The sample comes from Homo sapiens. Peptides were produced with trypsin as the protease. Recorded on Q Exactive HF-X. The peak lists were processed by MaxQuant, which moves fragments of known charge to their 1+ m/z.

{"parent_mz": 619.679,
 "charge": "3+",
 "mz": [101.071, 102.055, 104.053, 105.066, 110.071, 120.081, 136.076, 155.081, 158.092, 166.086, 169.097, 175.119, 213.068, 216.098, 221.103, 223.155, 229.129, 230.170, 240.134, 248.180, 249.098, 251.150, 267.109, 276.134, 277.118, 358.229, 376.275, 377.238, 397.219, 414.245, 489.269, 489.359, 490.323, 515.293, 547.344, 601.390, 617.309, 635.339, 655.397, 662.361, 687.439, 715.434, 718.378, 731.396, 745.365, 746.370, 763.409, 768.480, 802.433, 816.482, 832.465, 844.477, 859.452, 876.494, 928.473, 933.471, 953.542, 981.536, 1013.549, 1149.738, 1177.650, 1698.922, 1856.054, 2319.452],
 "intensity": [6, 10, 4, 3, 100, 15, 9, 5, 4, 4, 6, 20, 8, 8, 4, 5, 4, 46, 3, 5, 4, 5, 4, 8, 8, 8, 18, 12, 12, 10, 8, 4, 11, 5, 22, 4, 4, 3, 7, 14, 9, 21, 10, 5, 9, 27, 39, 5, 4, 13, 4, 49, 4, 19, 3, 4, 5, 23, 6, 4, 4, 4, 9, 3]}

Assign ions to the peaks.
Imm-H 110.071, b6 844.477, tag ion 230.170, y7 763.409, b7 981.536, b3 547.344, b5 715.434, y1 175.119, y8 876.494, Imm-F 120.081, y6 662.361, a6 816.482, y4-NH3 397.219, b1 377.238, b2 490.323, Imm-E 102.055, y4 414.245, a5 687.439, y9 1013.549, internal-PA 169.097, internal-HL 251.150, internal-HL-CO 223.155, a7 953.542, y5 515.293, internal-GP 155.081, b9-H2O 1177.650, internal-EH 267.109, y2-NH3 229.129, internal-EH-H2O 249.098, y1-NH3 158.092, internal-PAA 240.134

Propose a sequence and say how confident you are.
[TMT6plex]-FLGPAEHLTFTPAAR
Conf.: 0.99
Alternatives: nothing close

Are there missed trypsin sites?
None present.

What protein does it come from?
Prominin-2 (PROM2, Q8N271), residues 32 to 46.